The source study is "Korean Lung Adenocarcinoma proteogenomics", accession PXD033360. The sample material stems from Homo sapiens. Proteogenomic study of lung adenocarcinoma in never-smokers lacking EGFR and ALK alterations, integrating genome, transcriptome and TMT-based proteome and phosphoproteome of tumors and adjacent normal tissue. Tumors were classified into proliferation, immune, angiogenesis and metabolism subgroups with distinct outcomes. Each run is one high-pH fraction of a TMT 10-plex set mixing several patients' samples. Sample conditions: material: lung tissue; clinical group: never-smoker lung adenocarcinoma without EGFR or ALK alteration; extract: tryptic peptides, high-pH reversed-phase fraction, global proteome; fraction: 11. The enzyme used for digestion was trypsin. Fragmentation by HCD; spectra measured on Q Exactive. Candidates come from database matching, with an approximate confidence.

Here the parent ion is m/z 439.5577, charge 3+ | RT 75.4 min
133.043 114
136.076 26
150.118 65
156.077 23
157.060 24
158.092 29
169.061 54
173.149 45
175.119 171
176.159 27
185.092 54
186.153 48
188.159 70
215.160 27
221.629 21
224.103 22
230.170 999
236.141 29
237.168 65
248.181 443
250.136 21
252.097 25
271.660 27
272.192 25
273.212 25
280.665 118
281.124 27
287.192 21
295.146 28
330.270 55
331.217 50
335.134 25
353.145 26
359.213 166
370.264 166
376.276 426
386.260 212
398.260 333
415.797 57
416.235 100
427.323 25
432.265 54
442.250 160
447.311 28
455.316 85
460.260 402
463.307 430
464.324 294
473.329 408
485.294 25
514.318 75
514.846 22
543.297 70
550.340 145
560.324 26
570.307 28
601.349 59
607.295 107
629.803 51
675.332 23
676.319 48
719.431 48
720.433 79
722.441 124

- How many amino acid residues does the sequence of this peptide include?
  7 residues in total.

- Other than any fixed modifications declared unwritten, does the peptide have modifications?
  Affirmative: a TMT 6/10/11-plex tag on the N-terminus, oxidation on M3, carbamidomethylation on C4 and a TMT 6/10/11-plex tag on K7.

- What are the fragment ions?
  376.276 → y1 +K(tmt)
463.307 → y2 +S
550.340 → y3 +S
359.213 → b1 +(tmt)-E
460.260 → b2 +T
607.295 → b3 +M(ox)
442.250 → b2-H2O
543.297 → b3-CH4SO
331.217 → a1
432.265 → a2
133.043 → imm. C(cam)
230.170 → intact tag

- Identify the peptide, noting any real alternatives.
  (tmt)-ETM(ox)C(cam)SSK(tmt), 0.98